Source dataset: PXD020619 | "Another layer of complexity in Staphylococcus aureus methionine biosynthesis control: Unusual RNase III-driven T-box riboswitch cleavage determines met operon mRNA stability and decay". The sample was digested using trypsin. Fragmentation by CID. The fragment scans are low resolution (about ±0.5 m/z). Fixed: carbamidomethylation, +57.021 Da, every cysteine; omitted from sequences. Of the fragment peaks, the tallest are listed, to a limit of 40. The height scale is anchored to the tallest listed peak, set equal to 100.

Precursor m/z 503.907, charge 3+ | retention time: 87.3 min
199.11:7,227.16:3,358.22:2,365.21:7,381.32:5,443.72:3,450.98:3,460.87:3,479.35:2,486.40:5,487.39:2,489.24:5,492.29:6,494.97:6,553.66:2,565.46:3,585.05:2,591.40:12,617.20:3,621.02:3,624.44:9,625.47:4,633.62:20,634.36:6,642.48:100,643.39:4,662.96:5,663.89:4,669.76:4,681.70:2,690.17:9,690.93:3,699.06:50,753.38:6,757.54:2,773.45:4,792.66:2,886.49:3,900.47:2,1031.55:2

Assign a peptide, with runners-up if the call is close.
LLDHMFENEAYK
Confidence: firm

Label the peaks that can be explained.
y3 381.32, y5 624.44, y6 753.38, y7 900.47, y7 2+ 450.98, y8 1031.55, y9 2+ 585.05, y10 2+ 642.48, y11 2+ 699.06, b2 227.16, b4 479.35, b6 757.54, b7 886.49, b7 2+ 443.72, b9 2+ 565.46, y10-H2O 2+ 633.62, y11-H2O 2+ 690.17, y5 isotope 625.47

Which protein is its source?
Uncharacterized protein (NWMN_1187, A0A0H3KCG1), residues 156 to 167.

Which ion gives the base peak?
The annotation at m/z 642.48 is y10 2+, which stands for the last 10 residues (DHMFENEAYK), charge 2+.